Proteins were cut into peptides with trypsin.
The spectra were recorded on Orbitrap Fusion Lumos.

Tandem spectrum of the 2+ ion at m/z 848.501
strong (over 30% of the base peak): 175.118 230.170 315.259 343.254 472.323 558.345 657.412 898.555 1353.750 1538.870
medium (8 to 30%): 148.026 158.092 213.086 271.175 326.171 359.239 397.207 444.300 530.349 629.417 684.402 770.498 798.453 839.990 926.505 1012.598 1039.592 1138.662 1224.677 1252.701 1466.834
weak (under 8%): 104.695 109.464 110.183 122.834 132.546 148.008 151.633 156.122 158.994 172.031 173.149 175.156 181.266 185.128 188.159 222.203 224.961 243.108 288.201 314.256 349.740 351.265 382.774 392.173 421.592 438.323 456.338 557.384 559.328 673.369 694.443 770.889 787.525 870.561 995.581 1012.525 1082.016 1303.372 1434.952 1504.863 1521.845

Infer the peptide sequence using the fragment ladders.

The neutral mass calculated from the precursor m/z 848.501 and charge 2+ is 1694.987 Da.

The y ladder begins at 19.018 (water plus a proton) and is read from the C-terminus:
y1 175.118: +156.100 = R
y2 288.201: +113.083 = L/I
y3 359.239: +71.038 = A
y4 472.323: +113.084 = L/I
y6 684.402: +212.079 = maybe D + P; order not shown
y7 798.453: +114.051 = N
y8 926.505: +128.052 = Q
y9 1039.592: +113.087 = L/I
y10 1138.662: +99.070 = V
y11 1252.701: +114.039 = N
y12 1353.750: +101.049 = T
Intact peptide (MH+) less the final y ion: 342.24 = L/I with the terminal +229.16

b ions in order from the N-terminus, measured from a proton (1.007):
b1 343.254: +342.247 = L/I with the terminal +229.16
b2 444.300: +101.046 = T
b3 558.345: +114.045 = N
b4 657.412: +99.067 = V
b5 770.498: +113.086 = L/I
b6 898.555: +128.057 = Q
b7 1012.598: +114.043 = N
b9 1224.677: +212.079 = maybe D + P; order not shown

Putting the steps together: (+229.16)-LTNVLQN[gap 212.079]LALR. This is not a full sequence. Read L as L or I.

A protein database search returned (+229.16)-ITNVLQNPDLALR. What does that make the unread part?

Gap 212.079 -> PD (212.080)
Peptide mass: 1694.988 Da (calculated).

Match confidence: confident
Labelled peaks: 175.12 y1; 288.20 y2; 359.24 y3; 472.32 y4; 684.40 y6; 798.45 y7; 926.51 y8; 1039.59 y9; 1138.66 y10; 1252.70 y11; 1353.75 y12; 343.25 b1; 444.30 b2; 558.35 b3; 657.41 b4; 770.50 b5; 898.56 b6; 1012.60 b7; 1224.68 b9; 158.09 y1-NH3; 271.18 y2-NH3; 995.58 b7-NH3; 1504.86 b12-NH3; 315.26 a1; 530.35 a3; 629.42 a4; 870.56 a6; 839.99 precursor-NH3++; 185.13 internal-LA; 213.09 internal-PD; 243.11 internal-QN; 326.17 internal-PDL; 397.21 internal-PDLA; 230.17 tag ion